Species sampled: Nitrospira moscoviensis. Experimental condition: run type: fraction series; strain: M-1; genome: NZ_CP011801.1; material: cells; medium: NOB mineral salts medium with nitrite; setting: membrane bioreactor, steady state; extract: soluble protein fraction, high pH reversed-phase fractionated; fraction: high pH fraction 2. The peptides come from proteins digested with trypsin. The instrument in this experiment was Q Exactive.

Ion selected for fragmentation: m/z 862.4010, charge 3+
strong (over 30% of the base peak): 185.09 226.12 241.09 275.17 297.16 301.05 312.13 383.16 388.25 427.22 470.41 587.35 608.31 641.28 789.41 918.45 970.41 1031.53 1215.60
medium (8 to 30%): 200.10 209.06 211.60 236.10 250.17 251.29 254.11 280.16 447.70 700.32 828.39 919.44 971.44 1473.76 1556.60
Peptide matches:
1. NGSAPQASAADPSSEPSLESDAQLQK, probability 0.90
Formula: C105H169N31O45
Theoretical neutral mass: 2584.1889 Da
Share of listed intensity explained: 59%
Backbone bonds with an ion: 8 of 25
Organism: Nitrospira moscoviensis
Annotated peaks: 1215.60 = y11; 608.31 = y11++; 241.09 = b3-H2O; 226.12 = int(PQ); 297.16 = int(APQ); 312.13 = b4-H2O; 789.41 = y7; 918.45 = y8; 1031.53 = y9; 185.09 = int(PS); 587.35 = y5; 275.17 = y2; 427.22 = int(EPSL); 388.25 = y3; 970.41 = b11